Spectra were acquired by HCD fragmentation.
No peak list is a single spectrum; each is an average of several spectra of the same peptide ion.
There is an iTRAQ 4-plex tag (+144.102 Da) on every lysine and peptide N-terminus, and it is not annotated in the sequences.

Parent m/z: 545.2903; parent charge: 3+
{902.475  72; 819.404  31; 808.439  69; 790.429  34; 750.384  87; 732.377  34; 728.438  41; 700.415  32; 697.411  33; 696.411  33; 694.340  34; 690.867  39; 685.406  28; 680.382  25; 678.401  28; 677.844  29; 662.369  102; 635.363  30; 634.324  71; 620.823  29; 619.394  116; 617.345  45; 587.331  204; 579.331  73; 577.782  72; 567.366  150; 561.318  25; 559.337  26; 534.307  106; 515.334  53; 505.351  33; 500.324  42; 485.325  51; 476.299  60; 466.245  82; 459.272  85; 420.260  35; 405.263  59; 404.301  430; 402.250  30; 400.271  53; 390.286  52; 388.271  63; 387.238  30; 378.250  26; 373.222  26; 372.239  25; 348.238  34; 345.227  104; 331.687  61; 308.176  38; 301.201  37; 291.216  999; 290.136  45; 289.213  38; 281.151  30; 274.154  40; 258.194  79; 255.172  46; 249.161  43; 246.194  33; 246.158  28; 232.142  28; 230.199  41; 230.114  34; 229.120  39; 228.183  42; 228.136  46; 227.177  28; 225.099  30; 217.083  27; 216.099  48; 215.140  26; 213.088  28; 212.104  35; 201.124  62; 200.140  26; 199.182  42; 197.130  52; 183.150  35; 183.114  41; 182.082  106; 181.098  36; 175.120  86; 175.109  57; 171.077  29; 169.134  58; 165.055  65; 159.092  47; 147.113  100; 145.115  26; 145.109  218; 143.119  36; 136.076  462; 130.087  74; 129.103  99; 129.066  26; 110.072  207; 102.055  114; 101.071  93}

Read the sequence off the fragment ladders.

The precursor ion (m/z 545.2903, charge 3+) has a neutral mass of 1632.849 Da.

In the y series, reading runs from the C-terminus and begins at water plus a proton (19.018):
y1 291.216: +272.198 = K(+144.10)
y2 404.301: +113.085 = L/I
y3 567.366: +163.065 = Y
y4 696.411: +129.045 = E
MH+ minus the last y ion: 937.45 = a gap of unknown composition

The b-ion series, read from the N-terminus, with a start of 1.007 (one proton):
b1 258.194: +257.187 = L/I with the terminal +144.10
b2 405.263: +147.069 = F
b3 534.307: +129.044 = E
b5 750.384: +216.077 = tentatively C + L/I, or D + T, or E + S, order unknown

Joining the ladders at b 750.384 and y 696.411: 188.07 = tentatively G + M, or S + T, order unknown

Sequence with mass gaps: LFE(216.077 Da)(188.07 Da)EYLK. L is written for L/I.

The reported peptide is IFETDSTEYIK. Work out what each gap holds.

Gap 216.077 -> TD (216.075)
Gap 188.07 -> ST (188.080)
Calculated mass 1632.849 Da; observed 1632.849 Da.

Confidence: 0.99
Assigned peaks:
291.22,y(1)
136.08,imm(Y)
404.30,y(2)
145.11,tag ion
567.37,y(3)
102.06,imm(E)
534.31,b(3)
750.38,b(5)
258.19,b(1)
405.26,b(2)
617.35,b(4)-H2O
230.20,a(1)
732.38,b(5)-H2O
696.41,y(4)
819.40,b(6)-H2O
678.40,y(4)-H2O